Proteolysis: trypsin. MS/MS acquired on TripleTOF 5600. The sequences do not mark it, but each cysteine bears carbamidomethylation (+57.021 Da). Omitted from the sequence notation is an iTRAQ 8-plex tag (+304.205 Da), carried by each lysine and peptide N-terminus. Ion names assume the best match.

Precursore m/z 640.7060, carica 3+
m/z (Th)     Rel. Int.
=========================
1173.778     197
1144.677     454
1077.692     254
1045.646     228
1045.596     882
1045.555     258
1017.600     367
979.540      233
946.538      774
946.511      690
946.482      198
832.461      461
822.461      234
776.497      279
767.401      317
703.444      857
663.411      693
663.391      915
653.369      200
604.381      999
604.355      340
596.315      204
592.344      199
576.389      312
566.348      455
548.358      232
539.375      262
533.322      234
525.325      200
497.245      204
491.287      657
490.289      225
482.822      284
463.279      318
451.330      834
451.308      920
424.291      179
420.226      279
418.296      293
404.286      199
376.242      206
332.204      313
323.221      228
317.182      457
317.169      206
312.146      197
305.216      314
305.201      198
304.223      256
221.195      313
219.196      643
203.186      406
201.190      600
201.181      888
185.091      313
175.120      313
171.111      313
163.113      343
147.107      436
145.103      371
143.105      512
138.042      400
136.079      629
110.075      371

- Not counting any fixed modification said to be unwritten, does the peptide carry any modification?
  The answer is no.

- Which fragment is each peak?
  y2 +DK = 566.35 | y3 +P = 663.39 | y3 2+ = 332.20 | y4 +L = 776.50 | b1 +W = 491.29 | b2 +L = 604.38 | b3 +V = 703.44 | b6 +EGG = 946.54 | b7 +V = 1045.60 | b8 +V = 1144.68 | a2 = 576.39 | whole tag = 305.22

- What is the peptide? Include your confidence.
  * WLVEGGVVLPDK (prob. 99%)

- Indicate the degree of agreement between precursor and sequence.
  Compared with the calculated m/z (640.7187), the error amounts to -19.8 ppm.

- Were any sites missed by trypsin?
  No.